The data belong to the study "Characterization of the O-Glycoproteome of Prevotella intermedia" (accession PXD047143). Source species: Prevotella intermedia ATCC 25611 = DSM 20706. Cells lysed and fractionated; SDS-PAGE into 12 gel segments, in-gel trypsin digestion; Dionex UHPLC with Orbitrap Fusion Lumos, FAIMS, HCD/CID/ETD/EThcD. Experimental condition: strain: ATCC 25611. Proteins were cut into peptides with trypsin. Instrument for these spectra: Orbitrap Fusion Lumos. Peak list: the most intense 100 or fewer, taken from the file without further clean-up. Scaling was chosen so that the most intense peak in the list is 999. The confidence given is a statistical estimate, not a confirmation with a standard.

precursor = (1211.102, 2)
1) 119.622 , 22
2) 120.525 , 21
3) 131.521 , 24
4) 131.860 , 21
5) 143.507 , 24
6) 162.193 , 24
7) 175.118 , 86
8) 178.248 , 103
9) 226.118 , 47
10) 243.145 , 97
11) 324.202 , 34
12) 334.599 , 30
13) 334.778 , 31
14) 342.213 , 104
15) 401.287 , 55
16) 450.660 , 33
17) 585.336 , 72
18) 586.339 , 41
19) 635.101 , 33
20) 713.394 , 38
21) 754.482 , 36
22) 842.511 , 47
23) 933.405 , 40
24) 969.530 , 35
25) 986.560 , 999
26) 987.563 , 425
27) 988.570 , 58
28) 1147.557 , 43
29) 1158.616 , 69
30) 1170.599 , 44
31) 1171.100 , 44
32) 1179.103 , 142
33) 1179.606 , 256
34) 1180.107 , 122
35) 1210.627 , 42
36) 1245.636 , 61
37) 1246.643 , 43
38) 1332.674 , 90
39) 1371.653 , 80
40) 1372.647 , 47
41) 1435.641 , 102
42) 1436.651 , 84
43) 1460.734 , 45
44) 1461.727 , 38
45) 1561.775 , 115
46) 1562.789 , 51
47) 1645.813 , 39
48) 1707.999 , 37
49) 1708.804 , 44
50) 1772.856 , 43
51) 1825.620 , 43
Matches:
1. NKVSGVQM[Oxidation]TQSSGDPGSSSGILIR	99%
Modified residues: oxidation on M8
Matched intensity: 81%
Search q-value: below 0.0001
Precursor neutral mass: 2420.189 Da
Order taken from the database: N1-K2, S4-V6, G13-D14, P15-I21
Assignments: 175.118 = y1 | 401.287 = y3 | 986.560 = y10 | 1158.616 = y12 | 1245.636 = y13 | 1332.674 = y14 | 1460.734 = y15 | 1561.775 = y16 | 1708.804 = y17 | 243.145 = b2 | 342.213 = b3 | 585.336 = b6 | 713.394 = b7 | 1435.641 = b14 | 969.530 = y10-NH3 | 226.118 = b2-NH3 | 324.202 = b3-H2O | 1371.653 = b14-CH4SO | 1179.103 = p-CH4SO++ | 586.339 = b6 iso1 | 987.563 = y10 iso1 | 988.570 = y10 iso2 | 1179.606 = p-CH4SO++ iso1 | 1180.107 = p-CH4SO++ iso2 | 1246.643 = y13 iso1 | 1372.647 = b14-CH4SO iso1 | 1436.651 = b14 iso1 | 1461.727 = y15 iso1 | 1562.789 = y16 iso1